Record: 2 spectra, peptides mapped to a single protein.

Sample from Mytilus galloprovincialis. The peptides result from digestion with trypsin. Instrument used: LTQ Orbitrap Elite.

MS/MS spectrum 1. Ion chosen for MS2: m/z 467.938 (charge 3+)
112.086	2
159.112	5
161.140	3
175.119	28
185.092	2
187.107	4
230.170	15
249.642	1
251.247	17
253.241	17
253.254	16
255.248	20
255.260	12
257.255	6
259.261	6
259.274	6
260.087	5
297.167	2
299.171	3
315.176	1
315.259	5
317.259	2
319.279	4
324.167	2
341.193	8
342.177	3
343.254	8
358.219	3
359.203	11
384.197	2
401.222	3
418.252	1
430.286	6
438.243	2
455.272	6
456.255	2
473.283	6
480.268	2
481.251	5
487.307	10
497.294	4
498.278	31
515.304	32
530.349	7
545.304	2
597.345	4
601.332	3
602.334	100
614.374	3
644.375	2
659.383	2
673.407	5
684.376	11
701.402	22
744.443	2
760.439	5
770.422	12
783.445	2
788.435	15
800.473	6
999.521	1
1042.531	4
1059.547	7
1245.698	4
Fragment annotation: 175.119: y1, 418.252: y3, 515.304: y4, 614.374: y5, 800.473: y7, 1059.547: y10, 343.254: b1, 430.286: b2, 487.307: b3, 602.334: b4, 701.402: b5, 788.435: b6, 401.222: y3-NH3, 497.294: y4-H2O, 498.278: y4-NH3, 249.642: y4-NH3++, 597.345: y5-NH3, 684.376: y6-NH3, 783.445: y7-NH3, 1042.531: y10-NH3, 770.422: b6-H2O, 315.259: a1, 673.407: a5, 760.439: a6, 159.112: internal VS-CO, 185.092: internal PS, 187.107: internal VS, 260.087: internal SGD, 341.193: internal PSR, 112.086: imm. R-NH3, 230.170: intact tag
Top hit: (+229.16)-LSGDVSVPSRR
Probability correct: 0.99

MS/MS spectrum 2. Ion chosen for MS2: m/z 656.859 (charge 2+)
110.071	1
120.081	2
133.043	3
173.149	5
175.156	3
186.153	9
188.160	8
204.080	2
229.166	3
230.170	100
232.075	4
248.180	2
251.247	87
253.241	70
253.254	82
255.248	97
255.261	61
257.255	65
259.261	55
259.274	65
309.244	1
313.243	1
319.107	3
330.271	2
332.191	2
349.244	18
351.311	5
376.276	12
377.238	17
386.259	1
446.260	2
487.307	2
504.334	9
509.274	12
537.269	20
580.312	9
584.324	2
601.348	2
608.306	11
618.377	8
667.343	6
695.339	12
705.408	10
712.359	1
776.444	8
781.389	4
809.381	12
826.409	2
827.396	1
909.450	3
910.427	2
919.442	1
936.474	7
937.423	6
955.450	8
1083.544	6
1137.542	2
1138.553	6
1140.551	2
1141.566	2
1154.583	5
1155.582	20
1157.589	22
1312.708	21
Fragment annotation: 376.276: y1, 504.334: y2, 618.377: y3, 705.408: y4, 776.444: y5, 936.474: y6, 377.238: b1, 537.269: b2, 608.306: b3, 695.339: b4, 809.381: b5, 487.307: y2-NH3, 601.348: y3-NH3, 349.244: a1, 509.274: a2, 580.312: a3, 667.343: a4, 781.389: a5, 1312.708: prec, 120.081: imm. F, 133.043: imm. C(cam), 230.170: intact tag
Top hit: (+229.16)-FC(+57.02)ASNQK(+229.16)
Probability correct: 0.99

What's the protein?
Vitellogenin domain-containing protein (MGAL_10B076141, A0A8B6HLJ4).